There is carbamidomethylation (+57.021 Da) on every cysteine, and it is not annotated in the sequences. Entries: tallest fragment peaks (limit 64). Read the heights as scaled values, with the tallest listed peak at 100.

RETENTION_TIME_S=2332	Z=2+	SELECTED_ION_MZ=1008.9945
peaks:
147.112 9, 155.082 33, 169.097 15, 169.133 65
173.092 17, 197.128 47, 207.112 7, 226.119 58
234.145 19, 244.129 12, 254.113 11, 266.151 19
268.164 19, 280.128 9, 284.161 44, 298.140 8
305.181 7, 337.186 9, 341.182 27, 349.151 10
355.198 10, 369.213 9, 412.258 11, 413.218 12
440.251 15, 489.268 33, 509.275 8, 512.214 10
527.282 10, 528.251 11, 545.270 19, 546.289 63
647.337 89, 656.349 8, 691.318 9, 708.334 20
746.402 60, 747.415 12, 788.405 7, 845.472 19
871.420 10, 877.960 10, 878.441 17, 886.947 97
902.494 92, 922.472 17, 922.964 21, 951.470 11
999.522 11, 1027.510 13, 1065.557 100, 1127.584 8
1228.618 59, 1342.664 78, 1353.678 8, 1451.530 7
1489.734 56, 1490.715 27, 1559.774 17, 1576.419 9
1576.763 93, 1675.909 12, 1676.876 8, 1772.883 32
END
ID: ATAPVSFNYYGVVTGPSASK at M+1
ID confidence: probable
Other possibilities: none in contention
PTMs: none; Formula: C92H138N22O29; Calculated monoisotopic mass: 2015.0000 Da; Order not shown by the fragments: A1-T2, P16-S17
Identified fragments:
- 147.11: y(1)
- 155.08: b(2)-18
- 169.10: AP internal
- 169.13: PV-28 internal
- 173.09: b(2)
- 197.13: PV internal
- 226.12: b(3)-18
- 234.15: y(2)
- 244.13: b(3)
- 266.15: PVS-18 internal
- 268.16: APV internal
- 284.16: PVS internal
- 305.18: y(3)
- 341.18: b(4)
- 349.15: SFN internal
- 355.20: APVS internal
- 369.21: TAPV internal
- 412.26: a(5)
- 440.25: b(5)
- 489.27: y(5)
- 509.28: b(6)-18
- 512.21: SFNY internal
- 527.28: b(6)
- 545.27: PVSFN internal
- 546.29: y(6)
- 647.34: y(7)
- 708.33: PVSFNY internal
- 746.40: y(8)
- 845.47: y(9)
- 878.44: y(17)-17^2+
- 886.95: y(17)^2+
- 902.49: y(10)
- 922.47: y(18)^2+
- 1065.56: y(11)
- 1228.62: y(12)
- 1342.66: y(13)
- 1489.73: y(14)
- 1576.76: y(15)
- 1772.88: y(17)

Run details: The sample was prepared from Homo sapiens. Peptides were generated by digestion with trypsin. The spectra were recorded with HCD fragmentation.